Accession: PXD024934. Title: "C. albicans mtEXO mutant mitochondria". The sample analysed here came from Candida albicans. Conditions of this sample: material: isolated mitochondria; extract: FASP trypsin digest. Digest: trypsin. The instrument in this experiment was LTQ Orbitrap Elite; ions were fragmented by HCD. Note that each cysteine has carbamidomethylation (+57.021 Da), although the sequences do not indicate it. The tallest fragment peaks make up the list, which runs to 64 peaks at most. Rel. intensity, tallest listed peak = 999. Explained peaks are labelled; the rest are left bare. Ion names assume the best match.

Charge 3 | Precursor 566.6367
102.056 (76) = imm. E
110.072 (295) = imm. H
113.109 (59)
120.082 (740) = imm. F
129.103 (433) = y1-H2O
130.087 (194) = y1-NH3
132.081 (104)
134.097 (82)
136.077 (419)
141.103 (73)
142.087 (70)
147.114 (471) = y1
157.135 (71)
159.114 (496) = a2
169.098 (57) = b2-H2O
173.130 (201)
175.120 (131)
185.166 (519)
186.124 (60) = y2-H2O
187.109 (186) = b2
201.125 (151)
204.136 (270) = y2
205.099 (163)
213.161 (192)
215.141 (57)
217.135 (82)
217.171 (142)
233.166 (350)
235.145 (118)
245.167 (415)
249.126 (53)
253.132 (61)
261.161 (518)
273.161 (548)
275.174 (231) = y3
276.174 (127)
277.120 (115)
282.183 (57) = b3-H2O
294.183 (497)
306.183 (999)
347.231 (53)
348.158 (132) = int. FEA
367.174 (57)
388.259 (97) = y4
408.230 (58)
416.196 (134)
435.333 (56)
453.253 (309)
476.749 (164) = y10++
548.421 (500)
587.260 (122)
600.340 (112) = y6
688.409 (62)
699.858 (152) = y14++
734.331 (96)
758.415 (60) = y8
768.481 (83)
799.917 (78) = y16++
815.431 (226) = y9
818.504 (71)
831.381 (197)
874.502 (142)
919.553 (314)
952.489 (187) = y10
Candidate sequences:
#1 VSIFEAVHGSAPDIAGK	near certain
Modifications: none
Calculated mass: 1696.8784 Da
Error: +5.8 ppm
Share of listed intensity explained: 36%
Bond coverage: 11 of 16
Protein: Isocitrate dehydrogenase [NAD] subunit 2, mitochondrial (IDH2, A0A1D8PGS5)
Taxon: Candida albicans
Observed mass: 1696.888 Da